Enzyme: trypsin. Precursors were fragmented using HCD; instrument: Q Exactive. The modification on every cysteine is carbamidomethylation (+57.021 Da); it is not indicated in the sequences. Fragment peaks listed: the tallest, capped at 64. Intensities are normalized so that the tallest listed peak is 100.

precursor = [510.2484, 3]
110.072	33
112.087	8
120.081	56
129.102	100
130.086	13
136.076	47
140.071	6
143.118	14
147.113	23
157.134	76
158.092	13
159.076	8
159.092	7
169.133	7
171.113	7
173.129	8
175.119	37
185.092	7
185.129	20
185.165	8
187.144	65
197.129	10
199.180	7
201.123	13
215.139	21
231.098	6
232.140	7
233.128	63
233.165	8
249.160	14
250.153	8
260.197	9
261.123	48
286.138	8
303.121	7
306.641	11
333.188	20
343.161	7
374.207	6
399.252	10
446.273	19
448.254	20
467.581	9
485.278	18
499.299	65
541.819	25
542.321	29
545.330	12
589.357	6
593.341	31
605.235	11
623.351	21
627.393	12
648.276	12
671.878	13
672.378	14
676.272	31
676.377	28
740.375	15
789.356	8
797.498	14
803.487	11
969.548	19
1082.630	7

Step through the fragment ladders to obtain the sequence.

The precursor ion (m/z 510.2484, charge 3+) has a neutral mass of 1527.723 Da.

y ions in order from the C-terminus, measured from water plus a proton (19.018):
y1 175.119: +156.101 = R
y2 232.140: +57.021 = G
y3 333.188: +101.048 = T
y4 446.273: +113.085 = L/I
y5 593.341: +147.068 = F
y6 740.375: +147.034 = M(+15.99)
Between the last y ion and the whole peptide (MH+): 788.36 = an unread stretch

b ladder (N-terminus first), start = proton (1.007):
b ion 605.235: +604.228 = an unread stretch
b ion 676.272: +71.037 = A
b ion 789.356: +113.084 = L/I

Putting the steps together: [604.228 Da]ALM[Oxidation]FLTGR. This is not a full sequence. Any L could be I.

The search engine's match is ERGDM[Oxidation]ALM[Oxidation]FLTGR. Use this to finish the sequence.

ERGDM[Oxidation] weighs 604.228, for the gap of 604.228.
Total: 1527.717 Da calculated, 1527.723 Da from the precursor.

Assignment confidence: confident
Labelled peaks:
| m/z | ion |
|---|---|
| 112.087 | immonium R-NH3 |
| 120.081 | immonium F |
| 158.092 | y1-NH3+ |
| 175.119 | y1+ |
| 232.140 | y2+ |
| 303.121 | b5++ |
| 333.188 | y3+ |
| 446.273 | y4+ |
| 593.341 | y5+ |
| 605.235 | b5+ |
| 648.276 | a6+ |
| 676.272 | b6+ |
| 676.377 | y6-CH4SO+ |
| 740.375 | y6+ |
| 789.356 | b7+ |
Likely also present: ALPYIGDGLKPVQR/3 at m/z 509.63, with b2+ 185.129, y4+ 499.299, y5+ 627.393, y7+ 797.498, y9+ 969.548, y10+ 1082.630